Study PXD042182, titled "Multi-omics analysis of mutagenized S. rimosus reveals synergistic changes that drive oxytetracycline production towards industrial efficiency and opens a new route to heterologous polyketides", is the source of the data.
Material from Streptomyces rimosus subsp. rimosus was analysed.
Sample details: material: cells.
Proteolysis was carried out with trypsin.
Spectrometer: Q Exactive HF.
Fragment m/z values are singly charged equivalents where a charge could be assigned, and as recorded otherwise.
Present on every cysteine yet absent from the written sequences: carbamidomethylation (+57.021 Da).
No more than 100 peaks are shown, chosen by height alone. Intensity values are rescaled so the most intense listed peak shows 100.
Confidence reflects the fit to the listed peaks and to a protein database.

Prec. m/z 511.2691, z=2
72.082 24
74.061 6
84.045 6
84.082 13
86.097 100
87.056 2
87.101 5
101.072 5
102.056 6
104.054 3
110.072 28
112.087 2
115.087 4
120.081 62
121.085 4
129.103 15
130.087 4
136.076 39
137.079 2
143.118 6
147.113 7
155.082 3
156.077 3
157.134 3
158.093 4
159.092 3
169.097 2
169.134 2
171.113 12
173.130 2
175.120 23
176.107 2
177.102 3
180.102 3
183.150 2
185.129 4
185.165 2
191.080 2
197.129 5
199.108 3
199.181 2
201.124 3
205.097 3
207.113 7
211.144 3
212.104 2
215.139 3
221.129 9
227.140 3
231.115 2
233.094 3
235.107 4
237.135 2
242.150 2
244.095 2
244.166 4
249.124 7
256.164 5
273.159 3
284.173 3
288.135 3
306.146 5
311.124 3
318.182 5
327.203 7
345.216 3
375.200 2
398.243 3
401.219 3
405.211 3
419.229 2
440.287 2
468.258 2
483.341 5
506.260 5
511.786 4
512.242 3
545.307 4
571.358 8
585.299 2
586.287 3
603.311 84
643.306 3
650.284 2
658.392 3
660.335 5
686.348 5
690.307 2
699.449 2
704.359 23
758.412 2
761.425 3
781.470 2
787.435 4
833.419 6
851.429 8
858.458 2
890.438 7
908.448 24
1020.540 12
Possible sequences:
1) LGFTPTTER (confidence 99%)
Modified residues: none
Elemental formula: C45H72N12O15
Calculated monoisotopic mass: 1020.5240 Da
Precursor error: -0.4 ppm
Matched intensity: 58%
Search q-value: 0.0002
Protein match: GNAT family N-acetyltransferase (SRIMR7_22865, A0ABY3Z4W9)
Location: 214-222
Measured neutral mass: 1020.524 Da
Stretches of unproven order: T7-E8
Labelled peaks:
mz,ion
74.061,imm. T
84.045,imm. E-H2O
86.097,imm. L/I
87.101,imm. L/I 13C
102.056,imm. E
112.087,imm. R-NH3
120.081,imm. F
121.085,imm. F 13C
143.118,a2
158.093,y1-NH3
171.113,b2
175.120,y1
177.102,int(GF-CO)
199.108,int(TP)
205.097,int(GF)
221.129,int(FT-CO)
231.115,int(FT-H2O)
249.124,int(FT)
288.135,int(GFT-H2O)
306.146,int(GFT)
318.182,b3
401.219,b4-H2O
405.211,y3
419.229,b4
506.260,y4
585.299,y5-H2O
586.287,y5-NH3
603.311,y5
686.348,y6-H2O
704.359,y6
833.419,y7-H2O
851.429,y7
890.438,y8-H2O
908.448,y8